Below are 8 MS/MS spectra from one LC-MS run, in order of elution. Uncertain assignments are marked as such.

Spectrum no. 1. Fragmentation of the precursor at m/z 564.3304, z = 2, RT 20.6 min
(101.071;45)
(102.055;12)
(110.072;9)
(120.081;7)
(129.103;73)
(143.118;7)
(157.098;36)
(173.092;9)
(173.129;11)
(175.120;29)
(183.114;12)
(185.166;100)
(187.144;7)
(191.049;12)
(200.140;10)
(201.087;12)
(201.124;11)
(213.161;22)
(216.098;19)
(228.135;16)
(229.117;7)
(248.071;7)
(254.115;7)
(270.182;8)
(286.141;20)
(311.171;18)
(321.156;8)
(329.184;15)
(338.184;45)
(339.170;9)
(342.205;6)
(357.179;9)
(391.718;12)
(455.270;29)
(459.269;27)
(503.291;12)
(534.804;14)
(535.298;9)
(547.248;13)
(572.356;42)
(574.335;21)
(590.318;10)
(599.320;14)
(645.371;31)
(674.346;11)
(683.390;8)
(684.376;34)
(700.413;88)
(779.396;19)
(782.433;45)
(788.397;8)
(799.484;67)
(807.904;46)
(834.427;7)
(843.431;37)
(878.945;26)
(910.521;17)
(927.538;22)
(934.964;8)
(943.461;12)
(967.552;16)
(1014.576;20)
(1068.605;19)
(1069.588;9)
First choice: LSQAVGLNK[Acetyl]R, probability 45% or LSQVAGLNK[Acetyl]R, probability 30% or something else, probability 25%
Fragment annotation for the leading candidate: 101.071: Q immonium | 143.118: K(ac) immonium | 173.129: a2 | 175.120: y1 | 183.114: b2-H2O | 201.124: b2 | 228.135: internal AVG | 270.182: internal VGL | 311.171: b3-H2O | 329.184: b3 | 459.269: y3 | 572.356: y4 | 799.484: y7 | 910.521: y8-NH3 | 927.538: y8 | 1014.576: y9

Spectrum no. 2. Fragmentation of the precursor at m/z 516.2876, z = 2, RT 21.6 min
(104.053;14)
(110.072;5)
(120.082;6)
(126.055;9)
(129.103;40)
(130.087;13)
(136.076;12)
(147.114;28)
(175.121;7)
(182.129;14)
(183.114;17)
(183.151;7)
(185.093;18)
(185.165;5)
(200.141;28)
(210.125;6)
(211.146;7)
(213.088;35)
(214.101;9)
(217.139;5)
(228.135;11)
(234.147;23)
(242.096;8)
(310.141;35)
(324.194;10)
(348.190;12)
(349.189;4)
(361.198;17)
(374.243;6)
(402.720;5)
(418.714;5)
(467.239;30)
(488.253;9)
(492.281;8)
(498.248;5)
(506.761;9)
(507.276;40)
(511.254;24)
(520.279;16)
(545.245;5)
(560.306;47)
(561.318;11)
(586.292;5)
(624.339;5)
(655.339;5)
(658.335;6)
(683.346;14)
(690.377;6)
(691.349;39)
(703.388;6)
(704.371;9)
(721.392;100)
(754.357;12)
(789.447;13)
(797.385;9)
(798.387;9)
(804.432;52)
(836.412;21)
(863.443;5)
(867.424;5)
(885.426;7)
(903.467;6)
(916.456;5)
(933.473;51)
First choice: QVLMGENLK, probability 75% or something else, probability 25%
Fragment annotation: 104.053: M immonium | 129.103: y1-H2O | 130.087: y1-NH3 | 147.114: y1 | 200.141: a2 | 210.125: b2-H2O | 228.135: b2 | 324.194: b3-NH3 | 374.243: y3 | 402.720: y7 2+ | 507.276: parent-H2O 2+ | 560.306: y5 | 691.349: y6 | 754.357: b7-H2O | 804.432: y7

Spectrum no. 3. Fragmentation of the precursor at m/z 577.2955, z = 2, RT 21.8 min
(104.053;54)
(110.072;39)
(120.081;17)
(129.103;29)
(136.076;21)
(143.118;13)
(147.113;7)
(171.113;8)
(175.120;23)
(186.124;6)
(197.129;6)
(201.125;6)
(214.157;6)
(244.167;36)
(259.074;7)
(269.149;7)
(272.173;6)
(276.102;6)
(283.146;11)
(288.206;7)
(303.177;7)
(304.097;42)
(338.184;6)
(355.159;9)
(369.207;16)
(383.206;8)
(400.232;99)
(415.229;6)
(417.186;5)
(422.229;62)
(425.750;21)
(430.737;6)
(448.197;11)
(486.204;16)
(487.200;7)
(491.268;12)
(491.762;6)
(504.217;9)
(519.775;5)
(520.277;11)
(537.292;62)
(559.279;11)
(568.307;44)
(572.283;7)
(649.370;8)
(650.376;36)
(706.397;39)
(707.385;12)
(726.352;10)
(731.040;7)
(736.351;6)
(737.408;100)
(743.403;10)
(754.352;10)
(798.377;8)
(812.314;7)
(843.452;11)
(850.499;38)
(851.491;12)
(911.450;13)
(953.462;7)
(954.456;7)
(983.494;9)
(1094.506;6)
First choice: YFHGYLTPR, probability 70% or something else, probability 30%
Fragment annotation: 110.072: H immonium | 120.081: F immonium | 136.076: Y immonium | 175.120: y1 | 272.173: y2 | 283.146: a2 | 422.229: y7 2+ | 448.197: b3 | 649.370: y5 | 706.397: y6 | 843.452: y7

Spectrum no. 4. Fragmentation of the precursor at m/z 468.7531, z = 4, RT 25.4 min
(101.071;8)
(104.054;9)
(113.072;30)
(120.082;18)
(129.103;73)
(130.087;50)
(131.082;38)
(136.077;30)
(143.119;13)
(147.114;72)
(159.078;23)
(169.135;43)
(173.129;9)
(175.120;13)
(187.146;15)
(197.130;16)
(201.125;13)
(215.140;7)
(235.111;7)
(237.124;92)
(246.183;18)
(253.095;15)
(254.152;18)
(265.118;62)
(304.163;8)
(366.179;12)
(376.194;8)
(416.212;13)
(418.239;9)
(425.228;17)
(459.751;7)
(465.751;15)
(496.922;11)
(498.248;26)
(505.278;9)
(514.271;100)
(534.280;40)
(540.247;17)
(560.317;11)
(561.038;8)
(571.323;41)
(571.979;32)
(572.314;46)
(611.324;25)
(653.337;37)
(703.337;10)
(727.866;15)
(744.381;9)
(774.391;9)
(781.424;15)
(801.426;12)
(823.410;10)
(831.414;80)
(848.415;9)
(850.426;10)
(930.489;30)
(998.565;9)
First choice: no peptide assigned

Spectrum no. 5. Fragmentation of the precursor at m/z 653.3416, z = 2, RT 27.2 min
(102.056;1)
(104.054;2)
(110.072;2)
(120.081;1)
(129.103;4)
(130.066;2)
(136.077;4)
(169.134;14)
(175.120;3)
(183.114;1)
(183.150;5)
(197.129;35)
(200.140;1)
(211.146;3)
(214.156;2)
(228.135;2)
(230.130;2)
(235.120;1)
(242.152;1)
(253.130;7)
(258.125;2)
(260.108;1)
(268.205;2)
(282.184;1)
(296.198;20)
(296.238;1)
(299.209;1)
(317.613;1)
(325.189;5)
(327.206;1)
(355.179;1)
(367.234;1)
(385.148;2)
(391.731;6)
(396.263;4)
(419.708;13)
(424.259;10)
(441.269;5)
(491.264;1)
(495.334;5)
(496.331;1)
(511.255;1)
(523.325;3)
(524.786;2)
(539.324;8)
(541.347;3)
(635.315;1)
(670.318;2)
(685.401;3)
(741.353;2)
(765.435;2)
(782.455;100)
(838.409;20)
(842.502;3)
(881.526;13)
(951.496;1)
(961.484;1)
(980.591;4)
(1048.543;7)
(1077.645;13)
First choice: no peptide assigned
Part of the spectrum fits: AGVPVVPGSPGVLR, charge 2, m/z 652.89; its peaks: 175.120: y1 | 228.135: b3 | 325.189: b4 | 424.259: b5 | 523.325: b6 | 541.347: y5 | 685.401: y7 | 782.455: y8 | 881.526: y9 | 980.591: y10 | 1077.645: y11

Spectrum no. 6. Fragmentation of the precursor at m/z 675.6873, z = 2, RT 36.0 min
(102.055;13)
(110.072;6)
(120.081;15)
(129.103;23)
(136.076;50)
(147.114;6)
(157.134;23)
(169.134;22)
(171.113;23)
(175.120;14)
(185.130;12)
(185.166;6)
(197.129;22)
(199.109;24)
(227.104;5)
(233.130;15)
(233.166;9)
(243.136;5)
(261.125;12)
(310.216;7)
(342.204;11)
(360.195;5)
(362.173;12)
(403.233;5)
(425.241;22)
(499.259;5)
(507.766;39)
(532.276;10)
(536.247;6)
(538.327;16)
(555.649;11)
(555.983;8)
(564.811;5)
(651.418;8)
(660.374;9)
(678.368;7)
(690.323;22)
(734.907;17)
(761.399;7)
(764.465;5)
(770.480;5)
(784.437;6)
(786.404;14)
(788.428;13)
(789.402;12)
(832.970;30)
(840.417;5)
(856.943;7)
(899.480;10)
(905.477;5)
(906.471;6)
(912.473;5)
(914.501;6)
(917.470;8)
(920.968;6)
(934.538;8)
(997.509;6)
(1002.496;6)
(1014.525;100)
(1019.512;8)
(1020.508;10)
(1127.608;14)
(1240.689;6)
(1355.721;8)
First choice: unidentified
Part of the spectrum fits: TPYPVIDLLPEQKELDR, charge 3, m/z 676.04; its peaks: 175.120: y1 | 199.109: b2 | 362.173: b3 | 403.233: y3 | 532.276: y4 | 786.404: b7 | 788.428: y6 | 917.470: y7 | 1014.525: y8 | 1127.608: y9 | 1240.689: y10 | 1355.721: y11

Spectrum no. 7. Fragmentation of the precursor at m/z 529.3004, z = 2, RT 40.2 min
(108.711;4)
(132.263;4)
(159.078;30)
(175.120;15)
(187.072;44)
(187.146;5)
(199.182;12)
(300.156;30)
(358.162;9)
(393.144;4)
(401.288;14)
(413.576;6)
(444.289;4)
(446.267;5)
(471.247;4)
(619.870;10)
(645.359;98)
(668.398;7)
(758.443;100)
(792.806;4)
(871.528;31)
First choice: GELIDVVANK, probability 75% or something else, probability 25%
Fragment annotation: 159.078: a2 | 187.072: b2 | 300.156: b3 | 471.247: internal ELID | 645.359: y6 | 758.443: y7 | 871.528: y8

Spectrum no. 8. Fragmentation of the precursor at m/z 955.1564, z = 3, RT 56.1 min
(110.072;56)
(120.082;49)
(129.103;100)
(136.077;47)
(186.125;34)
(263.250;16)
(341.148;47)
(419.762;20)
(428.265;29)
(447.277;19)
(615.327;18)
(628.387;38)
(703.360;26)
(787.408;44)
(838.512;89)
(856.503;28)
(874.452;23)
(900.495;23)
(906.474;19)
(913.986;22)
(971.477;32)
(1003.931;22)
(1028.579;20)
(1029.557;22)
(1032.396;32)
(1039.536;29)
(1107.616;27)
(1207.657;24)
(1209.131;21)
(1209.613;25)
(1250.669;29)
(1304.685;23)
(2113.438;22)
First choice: none found

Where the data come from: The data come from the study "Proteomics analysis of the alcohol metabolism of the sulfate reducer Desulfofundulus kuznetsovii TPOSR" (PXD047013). Sample organism: Desulfofundulus sp. TPOSR. Cleaved with trypsin. Measured on Orbitrap Exploris 480 (HCD).